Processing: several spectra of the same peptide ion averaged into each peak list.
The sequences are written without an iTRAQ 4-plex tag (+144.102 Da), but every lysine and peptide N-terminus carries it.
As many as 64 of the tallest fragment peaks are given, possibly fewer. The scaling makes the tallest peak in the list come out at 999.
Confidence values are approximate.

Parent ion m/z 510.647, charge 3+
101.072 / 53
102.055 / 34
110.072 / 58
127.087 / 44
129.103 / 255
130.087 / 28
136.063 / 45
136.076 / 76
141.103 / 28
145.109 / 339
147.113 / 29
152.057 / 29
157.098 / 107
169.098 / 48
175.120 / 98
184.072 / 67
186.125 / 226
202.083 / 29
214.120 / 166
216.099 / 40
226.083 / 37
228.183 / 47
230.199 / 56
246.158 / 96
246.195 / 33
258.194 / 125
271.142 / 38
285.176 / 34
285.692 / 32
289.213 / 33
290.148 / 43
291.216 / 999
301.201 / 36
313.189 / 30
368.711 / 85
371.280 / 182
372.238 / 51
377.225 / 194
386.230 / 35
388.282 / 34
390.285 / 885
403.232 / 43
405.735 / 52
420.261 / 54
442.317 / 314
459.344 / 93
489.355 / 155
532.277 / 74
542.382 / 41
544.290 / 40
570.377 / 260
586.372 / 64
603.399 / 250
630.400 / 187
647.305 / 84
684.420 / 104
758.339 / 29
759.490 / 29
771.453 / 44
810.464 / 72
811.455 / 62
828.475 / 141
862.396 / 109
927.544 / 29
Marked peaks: 291.216 -> y1, 390.285 -> y2, 489.355 -> y3, 603.399 -> y4, 759.490 -> y6, 258.194 -> b1, 371.280 -> b2, 442.317 -> b3, 570.377 -> b4, 684.420 -> b5, 771.453 -> b6, 828.475 -> b7, 927.544 -> b8, 586.372 -> y4-NH3, 810.464 -> b7-H2O, 811.455 -> b7-NH3, 230.199 -> a1, 542.382 -> a4, 129.103 -> int(GV-CO), 157.098 -> int(GV), 184.072 -> int(NS-H2O), 186.125 -> int(VN-CO), 202.083 -> int(NS), 214.120 -> int(VN), 271.142 -> int(GVN), 313.189 -> int(LAQ), 101.072 -> imm(Q), 145.109 -> tag ion
Candidate sequences:
1) ILAQNSGVNVVK | 99%
Molecular formula: C62[13C]6H120N18[15N]2O19 | Theoretical neutral mass: 1528.9181 Da | Intensity explained: 71% | Bonds covered: 11 of 11

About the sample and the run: The sample analysed here came from Plasmodium falciparum. The method of fragmentation was HCD.